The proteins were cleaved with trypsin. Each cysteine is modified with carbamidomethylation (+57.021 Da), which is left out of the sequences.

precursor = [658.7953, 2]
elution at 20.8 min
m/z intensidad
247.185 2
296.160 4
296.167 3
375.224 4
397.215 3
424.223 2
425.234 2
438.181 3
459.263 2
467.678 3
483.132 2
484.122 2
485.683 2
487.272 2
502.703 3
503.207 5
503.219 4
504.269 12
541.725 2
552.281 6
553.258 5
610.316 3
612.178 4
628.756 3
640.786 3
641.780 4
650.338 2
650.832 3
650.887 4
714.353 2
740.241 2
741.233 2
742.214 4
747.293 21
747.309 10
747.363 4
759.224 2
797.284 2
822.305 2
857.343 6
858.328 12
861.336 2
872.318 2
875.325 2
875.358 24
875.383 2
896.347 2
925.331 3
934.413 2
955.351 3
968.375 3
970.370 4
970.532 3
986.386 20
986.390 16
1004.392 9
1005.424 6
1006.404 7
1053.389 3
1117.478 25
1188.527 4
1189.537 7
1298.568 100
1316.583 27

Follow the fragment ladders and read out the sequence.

A precursor at m/z 658.7953 with charge 2+ means a neutral mass of 1315.576 Da.

y series, reading in from the C-terminus, initial value water plus a proton (19.018):
y(n) 375.224: +356.206 = residues not identified by this step
y(n) 504.269: +129.045 = E
y(n) 747.293: +243.024 = Y(+79.97)
y(n) 875.358: +128.065 = Q
y(n) 1004.392: +129.034 = E
y(n) 1117.478: +113.086 = L/I
y(n) 1188.527: +71.049 = A
Difference between MH+ and the last y ion: 128.06 = Q

Combined: QALEQY[Phospho]E<gap 356.206>. These steps give only the mass of each gap. I and L are not distinguished.

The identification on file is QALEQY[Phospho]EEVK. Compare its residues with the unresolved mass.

356.206 Da is EVK, whose residues add up to 356.206.
Total: 1315.570 Da calculated, 1315.576 Da from the precursor.

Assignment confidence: 99%
Fragment ions:
ion	m/z
b(3)-NH3	296.160
y(3)	375.224
b(4)-H2O	424.223
y(6)²⁺	438.181
y(7)²⁺	502.703
y(4)	504.269
b(5)-H2O	552.281
b(5)-NH3	553.258
y(5)	747.293
y(6)-H2O	857.343
y(6)-NH3	858.328
y(6)	875.358
b(7)-NH3	925.331
y(7)-H2O	986.386
y(7)	1004.392
b(8)-H2O	1053.389
y(8)	1117.478
y(9)	1188.527
precursor	1316.583